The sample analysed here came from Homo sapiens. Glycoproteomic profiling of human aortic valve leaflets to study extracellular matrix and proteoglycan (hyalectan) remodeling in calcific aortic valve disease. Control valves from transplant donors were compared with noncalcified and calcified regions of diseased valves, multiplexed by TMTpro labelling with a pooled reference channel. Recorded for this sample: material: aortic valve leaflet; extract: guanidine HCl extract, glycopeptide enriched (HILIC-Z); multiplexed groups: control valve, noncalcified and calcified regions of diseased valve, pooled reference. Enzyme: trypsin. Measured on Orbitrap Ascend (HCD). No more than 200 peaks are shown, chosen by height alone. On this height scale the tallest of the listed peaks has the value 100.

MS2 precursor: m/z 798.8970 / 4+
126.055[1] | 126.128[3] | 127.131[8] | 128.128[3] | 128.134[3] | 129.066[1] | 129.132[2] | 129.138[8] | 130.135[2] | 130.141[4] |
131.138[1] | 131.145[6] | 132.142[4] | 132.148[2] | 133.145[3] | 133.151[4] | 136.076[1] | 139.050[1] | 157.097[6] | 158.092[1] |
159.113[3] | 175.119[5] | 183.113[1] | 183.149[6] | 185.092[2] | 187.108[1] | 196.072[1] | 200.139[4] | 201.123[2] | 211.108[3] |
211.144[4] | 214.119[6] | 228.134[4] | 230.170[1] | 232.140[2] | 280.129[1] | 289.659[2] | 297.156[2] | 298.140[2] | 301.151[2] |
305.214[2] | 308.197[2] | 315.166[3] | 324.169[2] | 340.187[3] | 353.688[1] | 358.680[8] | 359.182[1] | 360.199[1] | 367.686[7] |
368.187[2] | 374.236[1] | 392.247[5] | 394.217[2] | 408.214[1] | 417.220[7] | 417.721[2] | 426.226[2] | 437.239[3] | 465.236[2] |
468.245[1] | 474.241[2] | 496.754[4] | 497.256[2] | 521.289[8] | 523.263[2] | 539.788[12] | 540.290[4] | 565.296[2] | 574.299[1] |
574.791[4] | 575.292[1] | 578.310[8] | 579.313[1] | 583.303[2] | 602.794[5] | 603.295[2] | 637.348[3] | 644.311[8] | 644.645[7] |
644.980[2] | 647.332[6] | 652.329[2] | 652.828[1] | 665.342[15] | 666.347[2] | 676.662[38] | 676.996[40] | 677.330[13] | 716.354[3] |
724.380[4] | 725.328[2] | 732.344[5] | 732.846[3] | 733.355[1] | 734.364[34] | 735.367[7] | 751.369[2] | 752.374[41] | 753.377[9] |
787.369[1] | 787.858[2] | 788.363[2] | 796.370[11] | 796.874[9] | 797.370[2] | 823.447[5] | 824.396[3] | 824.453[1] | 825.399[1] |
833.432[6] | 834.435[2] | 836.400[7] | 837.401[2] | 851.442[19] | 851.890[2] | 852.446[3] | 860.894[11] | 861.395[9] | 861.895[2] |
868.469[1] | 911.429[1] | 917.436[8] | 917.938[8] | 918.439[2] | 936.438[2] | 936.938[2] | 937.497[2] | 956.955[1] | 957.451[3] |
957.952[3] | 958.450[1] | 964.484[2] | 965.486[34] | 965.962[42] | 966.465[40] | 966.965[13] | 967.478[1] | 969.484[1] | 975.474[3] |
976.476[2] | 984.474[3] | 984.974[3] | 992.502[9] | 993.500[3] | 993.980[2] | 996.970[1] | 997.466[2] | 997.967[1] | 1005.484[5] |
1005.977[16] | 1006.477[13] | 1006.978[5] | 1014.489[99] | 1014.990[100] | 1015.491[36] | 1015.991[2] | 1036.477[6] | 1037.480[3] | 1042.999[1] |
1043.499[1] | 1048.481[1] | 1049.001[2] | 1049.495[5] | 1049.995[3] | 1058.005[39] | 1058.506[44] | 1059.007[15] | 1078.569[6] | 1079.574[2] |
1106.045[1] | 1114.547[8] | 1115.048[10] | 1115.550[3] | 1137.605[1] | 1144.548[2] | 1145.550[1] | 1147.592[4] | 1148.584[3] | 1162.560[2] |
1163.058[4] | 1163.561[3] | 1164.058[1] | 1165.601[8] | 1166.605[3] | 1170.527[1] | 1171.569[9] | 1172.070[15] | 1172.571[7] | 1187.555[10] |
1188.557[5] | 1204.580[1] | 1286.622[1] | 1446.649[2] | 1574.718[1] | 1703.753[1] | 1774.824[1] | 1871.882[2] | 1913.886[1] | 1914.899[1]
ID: (+304.21)-SEGSSVNLSPPLEQC(+57.02)VPDRGQQYQGR
Probability correct: 0.99
Modified residues: a TMTpro tag on the N-terminus and carbamidomethylation on C15
Formula: C127[13C]7H215N39[15N]2O47S
Monoisotopic mass: 3191.5590 Da
Precursor error: -0.0 ppm
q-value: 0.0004
From protein: Prothrombin (F2, P00734)
Location: 199-224
Species: Homo sapiens
Measured neutral mass: 3191.559 Da
Residues whose order the peaks leave open: P17-D18, G20-Q22
Matched peaks:
- y1 +R, 175.119
- y2 +G, 232.140
- y3 +Q, 360.199
- y4 +Y, 523.263
- y7 +GQQ, 836.400
- y8 +R, 992.502
- y8 2+, 496.754
- y10 +PD, 1204.580
- y10 2+, 602.794
- y11 2+ +V, 652.329
- y12 2+ +C(+57.02), 732.344
- y13 2+ +Q, 796.370
- y14 2+ +E, 860.894
- y15 2+ +L, 917.436
- y16 2+ +P, 965.962
- y16 3+, 644.311
- y17 2+ +P, 1014.489
- y17 3+, 676.662
- y18 2+ +S, 1058.005
- y19 2+ +L, 1114.547
- y20 2+ +N, 1171.569
- b1 +(+304.21)-S, 392.247
- b2 +E, 521.289
- b3 +G, 578.310
- b4 +S, 665.342
- b5 +S, 752.374
- b6 +V, 851.442
- b7 +N, 965.486
- b8 +L, 1078.569
- b9 +S, 1165.601
- y1-NH3, 158.092
- y8-NH3, 975.474
- y10-NH3, 1187.555
- y11-NH3, 1286.622
- y12-NH3, 1446.649
- y13-NH3, 1574.718
- y13-H2O 2+, 787.369
- y13-NH3 2+, 787.858
- y14-NH3, 1703.753
- y14-H2O 2+, 851.890
- y16-NH3, 1913.886
- y16-H2O 2+, 956.955
- y16-NH3 2+, 957.451
- y17-H2O 2+, 1005.484
- y17-NH3 2+, 1005.977
- y18-H2O 2+, 1049.001
- y18-NH3 2+, 1049.495
- y20-H2O 2+, 1162.560
- y20-NH3 2+, 1163.058
- b4-H2O, 647.332
- b5-H2O, 734.364
- b6-H2O, 833.432
- b9-H2O, 1147.592
- a4, 637.348
- a5, 724.380
- a6, 823.447
- a7, 937.497
- a9, 1137.605
- int. SP-CO, 157.097
- int. SV-CO, 159.113
- int. LS-H2O, 183.113
- int. PL-CO, 183.149
- int. SP, 185.092
- int. SV, 187.108
- int. NL-CO, 200.139
- int. LS, 201.123
- int. PL, 211.144
- int. VN, 214.119
- int. NL, 228.134
- int. NLS-H2O, 297.156
- int. SVN, 301.151
- int. PPL, 308.197
- int. NLS, 315.166
- int. PLE, 340.187
- int. PPLE, 437.239
- int. PLEQ, 468.245
- int. PPLEQ, 565.296
- int. PPLEQC(+57.02), 725.328
- immonium Y, 136.076
- cleaved tag, 305.214
- reporter ion, 126.128
- reporter ion, 127.131
- reporter ion, 128.128
- reporter ion, 128.134
- reporter ion, 129.132
- reporter ion, 129.138
- reporter ion, 130.135
- reporter ion, 130.141
- reporter ion, 131.138
- reporter ion, 131.145
- reporter ion, 132.142
- reporter ion, 132.148
- reporter ion, 133.145
- reporter ion, 133.151
- y8 2+ isotope, 497.256
- b3 isotope, 579.313
- y10 2+ isotope, 603.295
- y16 3+ isotope, 644.645
- y16 3+ 2nd isotope, 644.980
- y11 2+ isotope, 652.828
- b4 isotope, 666.347
- y17 3+ isotope, 676.996
- y17 3+ 2nd isotope, 677.330
- y12 2+ isotope, 732.846
- b5-H2O isotope, 735.367
- b5 isotope, 753.377
- y13-NH3 2+ isotope, 788.363
- y13 2+ isotope, 796.874
- y13 2+ 2nd isotope, 797.370
- a6 isotope, 824.453
- b6-H2O isotope, 834.435
- y7 isotope, 837.401
- b6 isotope, 852.446
- y14 2+ isotope, 861.395
- y14 2+ 2nd isotope, 861.895
- y15 2+ isotope, 917.938
- y15 2+ 2nd isotope, 918.439
- y16-NH3 2+ isotope, 957.952
- y16-NH3 2+ 2nd isotope, 958.450
- y16 2+ isotope, 966.465
- y16 2+ 2nd isotope, 966.965
- y8-NH3 isotope, 976.476
- y8 isotope, 993.500
- y17-NH3 2+ isotope, 1006.477
- y17-NH3 2+ 2nd isotope, 1006.978
- y17 2+ isotope, 1014.990
- y17 2+ 2nd isotope, 1015.491
- y17 2+ 3rd isotope, 1015.991
- y18-NH3 2+ isotope, 1049.995
- y18 2+ isotope, 1058.506
- y18 2+ 2nd isotope, 1059.007
- b8 isotope, 1079.574
- y19 2+ isotope, 1115.048
- y19 2+ 2nd isotope, 1115.550
- y20-NH3 2+ isotope, 1163.561
- y20-NH3 2+ 2nd isotope, 1164.058
- b9 isotope, 1166.605
- y20 2+ isotope, 1172.070
- y20 2+ 2nd isotope, 1172.571
- y10-NH3 isotope, 1188.557
- y16-NH3 isotope, 1914.899